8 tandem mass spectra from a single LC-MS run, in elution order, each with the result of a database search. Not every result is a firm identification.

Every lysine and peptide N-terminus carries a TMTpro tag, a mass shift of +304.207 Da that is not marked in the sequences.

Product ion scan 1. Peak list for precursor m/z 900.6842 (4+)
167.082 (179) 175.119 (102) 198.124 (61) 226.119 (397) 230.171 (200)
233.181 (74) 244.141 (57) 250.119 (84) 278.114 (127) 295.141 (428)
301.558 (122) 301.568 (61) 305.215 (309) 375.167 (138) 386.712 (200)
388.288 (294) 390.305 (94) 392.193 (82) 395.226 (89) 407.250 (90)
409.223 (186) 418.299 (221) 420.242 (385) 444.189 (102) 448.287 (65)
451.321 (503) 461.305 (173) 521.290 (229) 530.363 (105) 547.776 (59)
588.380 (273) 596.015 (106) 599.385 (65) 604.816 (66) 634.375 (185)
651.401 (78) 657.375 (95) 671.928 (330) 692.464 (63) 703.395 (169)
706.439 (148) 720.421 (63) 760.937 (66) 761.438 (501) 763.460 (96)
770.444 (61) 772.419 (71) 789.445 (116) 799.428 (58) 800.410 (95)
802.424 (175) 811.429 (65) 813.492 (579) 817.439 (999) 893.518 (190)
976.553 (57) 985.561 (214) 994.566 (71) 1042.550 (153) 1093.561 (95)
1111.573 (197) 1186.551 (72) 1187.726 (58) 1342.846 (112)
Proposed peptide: DTLS(ph)NPQS(ph)PQPSPYNS(ph)PKPQHK (high, 85%) / DTLS(ph)NPQSPQPS(ph)PYNS(ph)PKPQHK (very low, 15%)
The fragments leave the site open.
Modifications: phosphorylation on S4, phosphorylation on S8 and phosphorylation on S16
Intensity explained: 54%
Bond coverage: 7 of 21
Measured neutral mass: 3598.708 Da
Explained peaks, taking the likeliest candidate:
167.082 (179)(none) 175.119 (102)(none) 198.124 (61)(int. PQ-28) 226.119 (397)(int. PQ) 230.171 (200)(none)
233.181 (74)(none) 244.141 (57)(none) 250.119 (84)(int. YN-28) 278.114 (127)(int. YN) 295.141 (428)(none)
301.558 (122)(none) 301.568 (61)(none) 305.215 (309)(cleaved tag) 375.167 (138)(int. PYN) 386.712 (200)(none)
388.288 (294)(none) 390.305 (94)(none) 392.193 (82)(none) 395.226 (89)(none) 407.250 (90)(y4(2+))
409.223 (186)(none) 418.299 (221)(none) 420.242 (385)(b1) 444.189 (102)(none) 448.287 (65)(y6(3+))
451.321 (503)(y1) 461.305 (173)(none) 521.290 (229)(b2) 530.363 (105)(int. PK) 547.776 (59)(none)
588.380 (273)(y2) 596.015 (106)(none) 599.385 (65)(none) 604.816 (66)(none) 634.375 (185)(b3)
651.401 (78)(none) 657.375 (95)(none) 671.928 (330)(y6(2+)) 692.464 (63)(none) 703.395 (169)(b4-98)
706.439 (148)(y7-98(2+)) 720.421 (63)(none) 760.937 (66)(none) 761.438 (501)(none) 763.460 (96)(y8-98(2+))
770.444 (61)(none) 772.419 (71)(none) 789.445 (116)(none) 799.428 (58)(none) 800.410 (95)(none)
802.424 (175)(none) 811.429 (65)(none) 813.492 (579)(y4) 817.439 (999)(b5-98) 893.518 (190)(y10-98(2+))
976.553 (57)(none) 985.561 (214)(y12-98(2+)) 994.566 (71)(none) 1042.550 (153)(b7-98) 1093.561 (95)(none)
1111.573 (197)(none) 1186.551 (72)(none) 1187.726 (58)(none) 1342.846 (112)(y6)

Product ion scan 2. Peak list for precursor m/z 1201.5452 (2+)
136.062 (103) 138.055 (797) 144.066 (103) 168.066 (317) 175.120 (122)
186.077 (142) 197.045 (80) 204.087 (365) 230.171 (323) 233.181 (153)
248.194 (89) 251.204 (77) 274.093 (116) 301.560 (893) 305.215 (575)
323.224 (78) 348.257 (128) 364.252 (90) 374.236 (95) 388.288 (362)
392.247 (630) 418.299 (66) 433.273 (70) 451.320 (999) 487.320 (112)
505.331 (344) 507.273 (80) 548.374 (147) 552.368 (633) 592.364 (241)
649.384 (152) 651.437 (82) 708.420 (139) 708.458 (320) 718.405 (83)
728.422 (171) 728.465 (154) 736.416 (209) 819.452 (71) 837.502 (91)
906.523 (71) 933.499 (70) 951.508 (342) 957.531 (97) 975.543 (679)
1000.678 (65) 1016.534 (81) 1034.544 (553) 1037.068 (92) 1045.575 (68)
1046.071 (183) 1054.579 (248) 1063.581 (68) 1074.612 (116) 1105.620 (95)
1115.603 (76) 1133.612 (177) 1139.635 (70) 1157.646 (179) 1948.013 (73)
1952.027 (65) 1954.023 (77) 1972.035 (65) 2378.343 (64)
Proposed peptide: SLSGSTNT(ph)VS(ph)S(ph)EGVTK (high, 95%)
Modifications: phosphorylation on T8, phosphorylation on S10 and phosphorylation on S11
Intensity explained: 44%
Bond coverage: 11 of 15
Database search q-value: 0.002
Measured neutral mass: 2401.076 Da
Explained peaks:
136.062 (103)(none) 138.055 (797)(none) 144.066 (103)(none) 168.066 (317)(none) 175.120 (122)(none)
186.077 (142)(none) 197.045 (80)(none) 204.087 (365)(none) 230.171 (323)(none) 233.181 (153)(none)
248.194 (89)(none) 251.204 (77)(none) 274.093 (116)(none) 301.560 (893)(none) 305.215 (575)(cleaved tag)
323.224 (78)(none) 348.257 (128)(none) 364.252 (90)(a1) 374.236 (95)(none) 388.288 (362)(none)
392.247 (630)(b1) 418.299 (66)(none) 433.273 (70)(none) 451.320 (999)(y1) 487.320 (112)(b2-18)
505.331 (344)(b2) 507.273 (80)(none) 548.374 (147)(none) 552.368 (633)(y2) 592.364 (241)(b3)
649.384 (152)(b4) 651.437 (82)(y3) 708.420 (139)(a5) 708.458 (320)(y4) 718.405 (83)(b5-18)
728.422 (171)(none) 728.465 (154)(none) 736.416 (209)(b5) 819.452 (71)(b6-18) 837.502 (91)(y5)
906.523 (71)(y6-98) 933.499 (70)(b7-18) 951.508 (342)(b7) 957.531 (97)(none) 975.543 (679)(none)
1000.678 (65)(none) 1016.534 (81)(none) 1034.544 (553)(b8-98) 1037.068 (92)(none) 1045.575 (68)(none)
1046.071 (183)(none) 1054.579 (248)(none) 1063.581 (68)(none) 1074.612 (116)(none) 1105.620 (95)(none)
1115.603 (76)(none) 1133.612 (177)(b9-98) 1139.635 (70)(none) 1157.646 (179)(none) 1948.013 (73)(none)
1952.027 (65)(none) 1954.023 (77)(none) 1972.035 (65)(none) 2378.343 (64)(none)

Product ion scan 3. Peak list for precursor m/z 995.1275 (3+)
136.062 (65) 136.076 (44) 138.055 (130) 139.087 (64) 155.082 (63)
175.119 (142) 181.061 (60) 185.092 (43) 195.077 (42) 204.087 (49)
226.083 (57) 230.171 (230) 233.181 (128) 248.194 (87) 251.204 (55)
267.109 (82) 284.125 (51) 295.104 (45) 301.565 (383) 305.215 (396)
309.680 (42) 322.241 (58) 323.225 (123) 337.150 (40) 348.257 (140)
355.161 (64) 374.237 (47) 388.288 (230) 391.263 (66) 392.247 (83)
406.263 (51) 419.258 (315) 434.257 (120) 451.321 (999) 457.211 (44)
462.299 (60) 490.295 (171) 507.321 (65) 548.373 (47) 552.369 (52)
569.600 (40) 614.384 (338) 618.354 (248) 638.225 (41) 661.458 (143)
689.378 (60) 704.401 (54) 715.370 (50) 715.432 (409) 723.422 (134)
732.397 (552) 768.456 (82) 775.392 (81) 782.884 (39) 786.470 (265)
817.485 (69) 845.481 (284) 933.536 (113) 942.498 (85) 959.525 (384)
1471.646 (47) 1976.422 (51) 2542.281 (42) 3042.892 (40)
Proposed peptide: NAQNINPS(ph)S(ph)SQNSQNFATYK isolated at M+2 (very low, 15%) / NAQNINPS(ph)S(ph)SQN(deam)SQNFATYK isolated at M+1 (very low, 15%) / NAQNINPS(ph)SS(ph)QNSQNFATYK isolated at M+2 (very low, 15%) / NAQNINPS(ph)S(ph)SQNSQN(deam)FATYK isolated at M+1 (very low, 10%) / anything else (low, 45%)
Measured neutral mass: 2982.361 Da (M+2 peak)
Explained peaks, taking the likeliest candidate:
136.062 (65)(none) 136.076 (44)(immonium Y) 138.055 (130)(none) 139.087 (64)(none) 155.082 (63)(none)
175.119 (142)(none) 181.061 (60)(none) 185.092 (43)(none) 195.077 (42)(none) 204.087 (49)(none)
226.083 (57)(none) 230.171 (230)(none) 233.181 (128)(none) 248.194 (87)(none) 251.204 (55)(none)
267.109 (82)(none) 284.125 (51)(none) 295.104 (45)(none) 301.565 (383)(none) 305.215 (396)(cleaved tag)
309.680 (42)(none) 322.241 (58)(none) 323.225 (123)(none) 337.150 (40)(none) 348.257 (140)(none)
355.161 (64)(none) 374.237 (47)(none) 388.288 (230)(none) 391.263 (66)(a1) 392.247 (83)(none)
406.263 (51)(none) 419.258 (315)(b1) 434.257 (120)(none) 451.321 (999)(y1) 457.211 (44)(none)
462.299 (60)(a2) 490.295 (171)(b2) 507.321 (65)(none) 548.373 (47)(none) 552.369 (52)(none)
569.600 (40)(none) 614.384 (338)(y2) 618.354 (248)(b3) 638.225 (41)(none) 661.458 (143)(none)
689.378 (60)(none) 704.401 (54)(a4) 715.370 (50)(b4-17) 715.432 (409)(y3) 723.422 (134)(none)
732.397 (552)(b4) 768.456 (82)(y4-18) 775.392 (81)(none) 782.884 (39)(none) 786.470 (265)(y4)
817.485 (69)(a5) 845.481 (284)(b5) 933.536 (113)(y5) 942.498 (85)(b6-17) 959.525 (384)(b6)
1471.646 (47)(none) 1976.422 (51)(none) 2542.281 (42)(none) 3042.892 (40)(none)

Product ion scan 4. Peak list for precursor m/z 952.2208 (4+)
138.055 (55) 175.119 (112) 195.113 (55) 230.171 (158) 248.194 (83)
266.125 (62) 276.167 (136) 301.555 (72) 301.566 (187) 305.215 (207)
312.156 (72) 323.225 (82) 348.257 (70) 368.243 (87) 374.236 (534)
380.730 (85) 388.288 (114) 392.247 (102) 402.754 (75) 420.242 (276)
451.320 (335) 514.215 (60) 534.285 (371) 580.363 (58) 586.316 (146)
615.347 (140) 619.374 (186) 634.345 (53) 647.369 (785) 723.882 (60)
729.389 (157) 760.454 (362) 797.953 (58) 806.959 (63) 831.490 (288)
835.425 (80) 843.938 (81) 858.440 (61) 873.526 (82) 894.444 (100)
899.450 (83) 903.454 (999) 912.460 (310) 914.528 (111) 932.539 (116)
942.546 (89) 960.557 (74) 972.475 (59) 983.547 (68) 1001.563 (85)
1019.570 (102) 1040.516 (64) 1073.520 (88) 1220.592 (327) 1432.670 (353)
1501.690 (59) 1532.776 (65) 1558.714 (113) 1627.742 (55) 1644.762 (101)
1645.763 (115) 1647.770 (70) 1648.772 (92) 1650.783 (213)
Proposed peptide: DNIIATSPVDSNHQQATLLSHTSS(ph)S(ph)QRK isolated at M+2 (very low, 15%) / DNIIATSPVDSNHQQATLLS(ph)HTSSS(ph)QRK isolated at M+2 (very low, 15%) / DNIIATSPVDSNHQQATLLSHT(ph)SSS(ph)QRK isolated at M+2 (very low, 15%) / DNIIATSPVDSNHQQATLLSHTS(ph)SS(ph)QRK isolated at M+2 (very low, 10%) / anything else (low, 45%)
The fragments leave the site open.
Measured neutral mass: 3804.854 Da (M+2 peak)
Explained peaks, taking the likeliest candidate:
138.055 (55)(none) 175.119 (112)(none) 195.113 (55)(none) 230.171 (158)(none) 248.194 (83)(none)
266.125 (62)(none) 276.167 (136)(none) 301.555 (72)(none) 301.566 (187)(none) 305.215 (207)(cleaved tag)
312.156 (72)(int. PVD) 323.225 (82)(none) 348.257 (70)(none) 368.243 (87)(y3(2+)) 374.236 (534)(none)
380.730 (85)(none) 388.288 (114)(none) 392.247 (102)(a1) 402.754 (75)(y4-98(2+)) 420.242 (276)(b1)
451.320 (335)(y1) 514.215 (60)(none) 534.285 (371)(b2) 580.363 (58)(none) 586.316 (146)(none)
615.347 (140)(none) 619.374 (186)(a3) 634.345 (53)(none) 647.369 (785)(b3) 723.882 (60)(none)
729.389 (157)(none) 760.454 (362)(b4) 797.953 (58)(none) 806.959 (63)(none) 831.490 (288)(b5)
835.425 (80)(none) 843.938 (81)(none) 858.440 (61)(none) 873.526 (82)(none) 894.444 (100)(none)
899.450 (83)(none) 903.454 (999)(none) 912.460 (310)(none) 914.528 (111)(b6-18) 932.539 (116)(b6)
942.546 (89)(none) 960.557 (74)(none) 972.475 (59)(none) 983.547 (68)(none) 1001.563 (85)(b7-18)
1019.570 (102)(b7) 1040.516 (64)(b17-17(2+)) 1073.520 (88)(none) 1220.592 (327)(none) 1432.670 (353)(none)
1501.690 (59)(none) 1532.776 (65)(none) 1558.714 (113)(none) 1627.742 (55)(none) 1644.762 (101)(none)
1645.763 (115)(none) 1647.770 (70)(none) 1648.772 (92)(none) 1650.783 (213)(none)

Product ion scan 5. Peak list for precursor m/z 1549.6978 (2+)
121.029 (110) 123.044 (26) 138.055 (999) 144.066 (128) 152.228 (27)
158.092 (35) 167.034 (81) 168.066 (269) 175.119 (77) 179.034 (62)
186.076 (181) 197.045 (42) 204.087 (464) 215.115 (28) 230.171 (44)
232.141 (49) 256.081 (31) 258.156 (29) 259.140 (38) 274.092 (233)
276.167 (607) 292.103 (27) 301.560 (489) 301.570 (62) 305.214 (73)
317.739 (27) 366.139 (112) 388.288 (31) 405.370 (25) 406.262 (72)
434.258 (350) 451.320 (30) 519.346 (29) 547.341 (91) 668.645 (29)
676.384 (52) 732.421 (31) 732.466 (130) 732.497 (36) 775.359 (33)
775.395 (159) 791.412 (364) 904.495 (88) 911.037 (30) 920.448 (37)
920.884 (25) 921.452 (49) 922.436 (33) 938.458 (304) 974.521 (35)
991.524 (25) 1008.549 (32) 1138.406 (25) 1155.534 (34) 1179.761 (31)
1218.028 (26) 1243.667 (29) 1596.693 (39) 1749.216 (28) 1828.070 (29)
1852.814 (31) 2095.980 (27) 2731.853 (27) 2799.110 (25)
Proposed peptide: EIEDLSQSQS(ph)PESETDYPVSTDTR isolated at M+1 (low, 50%) / EIEDLSQS(ph)QSPESETDYPVSTDTR isolated at M+1 (very low, 35%) / anything else (very low, 15%)
The fragments leave the site open.
Measured neutral mass: 3097.381 Da (M+1 peak)
Explained peaks, taking the likeliest candidate:
121.029 (110)(none) 123.044 (26)(none) 138.055 (999)(none) 144.066 (128)(none) 152.228 (27)(none)
158.092 (35)(y1-17) 167.034 (81)(none) 168.066 (269)(none) 175.119 (77)(y1) 179.034 (62)(none)
186.076 (181)(none) 197.045 (42)(none) 204.087 (464)(none) 215.115 (28)(none) 230.171 (44)(none)
232.141 (49)(none) 256.081 (31)(none) 258.156 (29)(y2-18) 259.140 (38)(y2-17) 274.092 (233)(none)
276.167 (607)(y2) 292.103 (27)(none) 301.560 (489)(none) 301.570 (62)(none) 305.214 (73)(cleaved tag)
317.739 (27)(none) 366.139 (112)(none) 388.288 (31)(none) 405.370 (25)(none) 406.262 (72)(a1)
434.258 (350)(b1) 451.320 (30)(none) 519.346 (29)(a2) 547.341 (91)(b2) 668.645 (29)(none)
676.384 (52)(b3) 732.421 (31)(none) 732.466 (130)(none) 732.497 (36)(none) 775.359 (33)(none)
775.395 (159)(y7) 791.412 (364)(b4) 904.495 (88)(b5) 911.037 (30)(none) 920.448 (37)(y8-18)
920.884 (25)(none) 921.452 (49)(y8-18 M+1) 922.436 (33)(none) 938.458 (304)(y8) 974.521 (35)(none)
991.524 (25)(b6) 1008.549 (32)(none) 1138.406 (25)(none) 1155.534 (34)(none) 1179.761 (31)(none)
1218.028 (26)(none) 1243.667 (29)(none) 1596.693 (39)(y14) 1749.216 (28)(none) 1828.070 (29)(none)
1852.814 (31)(none) 2095.980 (27)(none) 2731.853 (27)(none) 2799.110 (25)(none)

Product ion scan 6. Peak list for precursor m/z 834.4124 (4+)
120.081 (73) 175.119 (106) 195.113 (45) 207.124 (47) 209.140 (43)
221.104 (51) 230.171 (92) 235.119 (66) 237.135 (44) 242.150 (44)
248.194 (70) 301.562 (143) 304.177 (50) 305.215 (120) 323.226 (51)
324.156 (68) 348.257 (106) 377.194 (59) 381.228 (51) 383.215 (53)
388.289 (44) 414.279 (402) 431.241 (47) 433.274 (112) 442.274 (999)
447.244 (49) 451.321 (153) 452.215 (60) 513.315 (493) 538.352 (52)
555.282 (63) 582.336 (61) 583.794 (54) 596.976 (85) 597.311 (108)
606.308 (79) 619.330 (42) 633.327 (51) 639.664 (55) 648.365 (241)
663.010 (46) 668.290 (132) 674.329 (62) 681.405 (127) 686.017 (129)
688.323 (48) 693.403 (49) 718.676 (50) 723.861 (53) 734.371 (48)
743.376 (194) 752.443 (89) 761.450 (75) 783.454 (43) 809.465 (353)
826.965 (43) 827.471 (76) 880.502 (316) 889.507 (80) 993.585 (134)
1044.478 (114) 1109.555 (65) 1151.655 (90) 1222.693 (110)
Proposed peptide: HPPEQTNGVHT(ph)PPHVASALAGAVS(ph)PGALR isolated at M+2 (low, 60%) / anything else (low, 40%)
Measured neutral mass: 3333.620 Da (M+2 peak)
Explained peaks:
120.081 (73)(none) 175.119 (106)(y1) 195.113 (45)(int. PP) 207.124 (47)(int. PH-28) 209.140 (43)(int. VH-28)
221.104 (51)(none) 230.171 (92)(none) 235.119 (66)(int. PH) 237.135 (44)(int. VH) 242.150 (44)(int. LAG)
248.194 (70)(none) 301.562 (143)(none) 304.177 (50)(none) 305.215 (120)(cleaved tag) 323.226 (51)(none)
324.156 (68)(int. PPE) 348.257 (106)(none) 377.194 (59)(none) 381.228 (51)(none) 383.215 (53)(b4(2+))
388.289 (44)(none) 414.279 (402)(a1) 431.241 (47)(int. PPHV) 433.274 (112)(none) 442.274 (999)(b1)
447.244 (49)(b5(2+)) 451.321 (153)(none) 452.215 (60)(int. PPEQ) 513.315 (493)(y5) 538.352 (52)(none)
555.282 (63)(none) 582.336 (61)(y6-98) 583.794 (54)(none) 596.976 (85)(none) 597.311 (108)(none)
606.308 (79)(none) 619.330 (42)(none) 633.327 (51)(none) 639.664 (55)(none) 648.365 (241)(none)
663.010 (46)(none) 668.290 (132)(none) 674.329 (62)(none) 681.405 (127)(y7-98) 686.017 (129)(none)
688.323 (48)(none) 693.403 (49)(none) 718.676 (50)(none) 723.861 (53)(none) 734.371 (48)(none)
743.376 (194)(none) 752.443 (89)(y8-98) 761.450 (75)(none) 783.454 (43)(none) 809.465 (353)(y9-98)
826.965 (43)(y18-98(2+)) 827.471 (76)(y18-98(2+) M+1) 880.502 (316)(y10-98) 889.507 (80)(none) 993.585 (134)(y11-98)
1044.478 (114)(none) 1109.555 (65)(none) 1151.655 (90)(y13-98) 1222.693 (110)(y14-98)

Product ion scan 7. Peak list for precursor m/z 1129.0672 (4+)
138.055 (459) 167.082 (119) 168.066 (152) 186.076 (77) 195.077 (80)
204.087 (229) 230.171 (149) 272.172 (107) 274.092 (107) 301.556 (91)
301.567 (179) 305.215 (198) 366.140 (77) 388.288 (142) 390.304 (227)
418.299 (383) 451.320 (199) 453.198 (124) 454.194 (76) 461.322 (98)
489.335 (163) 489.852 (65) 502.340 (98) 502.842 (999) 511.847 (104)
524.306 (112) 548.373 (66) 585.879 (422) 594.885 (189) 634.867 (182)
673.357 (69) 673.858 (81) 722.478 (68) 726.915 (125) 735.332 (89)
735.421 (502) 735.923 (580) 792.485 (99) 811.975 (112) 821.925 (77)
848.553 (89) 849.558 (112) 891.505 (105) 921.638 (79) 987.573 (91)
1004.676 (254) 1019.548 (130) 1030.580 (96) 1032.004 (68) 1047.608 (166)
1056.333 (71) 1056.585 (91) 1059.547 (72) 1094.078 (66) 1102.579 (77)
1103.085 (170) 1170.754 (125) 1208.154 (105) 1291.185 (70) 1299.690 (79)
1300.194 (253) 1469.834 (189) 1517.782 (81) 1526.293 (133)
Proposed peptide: IAKT(ph)PS(ph)PPEEPS(ph)PLPSPTASPNHTLAPASPAPVRPR (very low, 15%) / IAKT(ph)PS(ph)PPEEPSPLPS(ph)PTASPNHTLAPASPAPVRPR (very low, 15%) / IAKT(ph)PS(ph)PPEEPSPLPSPTAS(ph)PNHTLAPASPAPVRPR (very low, 10%) / IAKT(ph)PSPPEEPS(ph)PLPS(ph)PTASPNHTLAPASPAPVRPR (very low, 5%) / anything else (low, 55%)
The fragments leave the site open.
Measured neutral mass: 4512.240 Da
Explained peaks, taking the likeliest candidate:
138.055 (459)(none) 167.082 (119)(none) 168.066 (152)(none) 186.076 (77)(none) 195.077 (80)(none)
204.087 (229)(none) 230.171 (149)(none) 272.172 (107)(y2) 274.092 (107)(none) 301.556 (91)(none)
301.567 (179)(none) 305.215 (198)(cleaved tag) 366.140 (77)(none) 388.288 (142)(none) 390.304 (227)(a1)
418.299 (383)(b1) 451.320 (199)(none) 453.198 (124)(int. PPEE) 454.194 (76)(none) 461.322 (98)(b3(2+))
489.335 (163)(b2) 489.852 (65)(none) 502.340 (98)(none) 502.842 (999)(b4-98(2+)) 511.847 (104)(none)
524.306 (112)(y10(2+)) 548.373 (66)(none) 585.879 (422)(none) 594.885 (189)(none) 634.867 (182)(b6-98(2+))
673.357 (69)(none) 673.858 (81)(none) 722.478 (68)(none) 726.915 (125)(none) 735.332 (89)(none)
735.421 (502)(y14(2+)) 735.923 (580)(y14(2+) M+1) 792.485 (99)(y7) 811.975 (112)(none) 821.925 (77)(none)
848.553 (89)(none) 849.558 (112)(none) 891.505 (105)(none) 921.638 (79)(b3) 987.573 (91)(none)
1004.676 (254)(b4-98) 1019.548 (130)(none) 1030.580 (96)(y10-17) 1032.004 (68)(none) 1047.608 (166)(y10)
1056.333 (71)(none) 1056.585 (91)(none) 1059.547 (72)(none) 1094.078 (66)(none) 1102.579 (77)(y22-17(2+))
1103.085 (170)(y22-17(2+) M+1) 1170.754 (125)(none) 1208.154 (105)(none) 1291.185 (70)(none) 1299.690 (79)(none)
1300.194 (253)(none) 1469.834 (189)(y14) 1517.782 (81)(none) 1526.293 (133)(none)

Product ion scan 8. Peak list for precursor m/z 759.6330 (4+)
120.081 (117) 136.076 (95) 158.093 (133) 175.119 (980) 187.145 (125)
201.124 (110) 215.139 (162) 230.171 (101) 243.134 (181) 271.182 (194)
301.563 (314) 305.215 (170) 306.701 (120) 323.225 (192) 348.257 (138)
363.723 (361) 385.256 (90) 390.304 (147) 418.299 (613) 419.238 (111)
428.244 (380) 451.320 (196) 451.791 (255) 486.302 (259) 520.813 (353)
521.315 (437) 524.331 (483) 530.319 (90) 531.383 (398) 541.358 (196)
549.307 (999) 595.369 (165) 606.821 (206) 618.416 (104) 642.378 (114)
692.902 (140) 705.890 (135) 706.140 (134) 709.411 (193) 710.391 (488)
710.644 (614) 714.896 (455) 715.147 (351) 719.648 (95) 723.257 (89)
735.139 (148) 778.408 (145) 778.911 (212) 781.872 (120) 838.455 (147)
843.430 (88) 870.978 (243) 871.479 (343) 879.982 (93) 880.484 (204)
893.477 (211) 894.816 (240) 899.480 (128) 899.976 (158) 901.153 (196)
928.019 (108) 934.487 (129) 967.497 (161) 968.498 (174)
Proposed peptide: LISQRS(ph)S(ph)LETLEDIEENAPLRR isolated at M+2 (high, 95%)
Modifications: phosphorylation on S6 and phosphorylation on S7
Intensity explained: 54%
Bond coverage: 13 of 21
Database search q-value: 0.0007
Measured neutral mass: 3034.503 Da (M+2 peak)
Explained peaks:
120.081 (117)(none) 136.076 (95)(none) 158.093 (133)(y1-17) 175.119 (980)(y1) 187.145 (125)(int. TL-28)
201.124 (110)(int. IS) 215.139 (162)(int. TL) 230.171 (101)(none) 243.134 (181)(int. LE) 271.182 (194)(y4(2+))
301.563 (314)(none) 305.215 (170)(cleaved tag) 306.701 (120)(y5(2+)) 323.225 (192)(none) 348.257 (138)(none)
363.723 (361)(y6(2+)) 385.256 (90)(none) 390.304 (147)(a1) 418.299 (613)(b1) 419.238 (111)(y7-18(2+))
428.244 (380)(y7(2+)) 451.320 (196)(none) 451.791 (255)(b5(2+)) 486.302 (259)(b6-98(2+)) 520.813 (353)(none)
521.315 (437)(none) 524.331 (483)(y4-17) 530.319 (90)(none) 531.383 (398)(b2) 541.358 (196)(y4)
549.307 (999)(y9(2+)) 595.369 (165)(y5-17) 606.821 (206)(y10(2+)) 618.416 (104)(b3) 642.378 (114)(none)
692.902 (140)(none) 705.890 (135)(none) 706.140 (134)(none) 709.411 (193)(y6-17) 710.391 (488)(none)
710.644 (614)(none) 714.896 (455)(none) 715.147 (351)(none) 719.648 (95)(none) 723.257 (89)(none)
735.139 (148)(none) 778.408 (145)(y13(2+)) 778.911 (212)(y13(2+) M+1) 781.872 (120)(none) 838.455 (147)(y7-17)
843.430 (88)(none) 870.978 (243)(none) 871.479 (343)(none) 879.982 (93)(none) 880.484 (204)(none)
893.477 (211)(none) 894.816 (240)(none) 899.480 (128)(y15(2+)) 899.976 (158)(y15(2+) M+1) 901.153 (196)(none)
928.019 (108)(none) 934.487 (129)(none) 967.497 (161)(y8-17) 968.498 (174)(y8-17 M+1)

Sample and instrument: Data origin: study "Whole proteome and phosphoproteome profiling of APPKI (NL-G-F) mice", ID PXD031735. Species sampled: Mus musculus. Sample details: material: brain. Proteins were proteolysed with trypsin. Mass spectrometer Q Exactive HF, fragmentation HCD.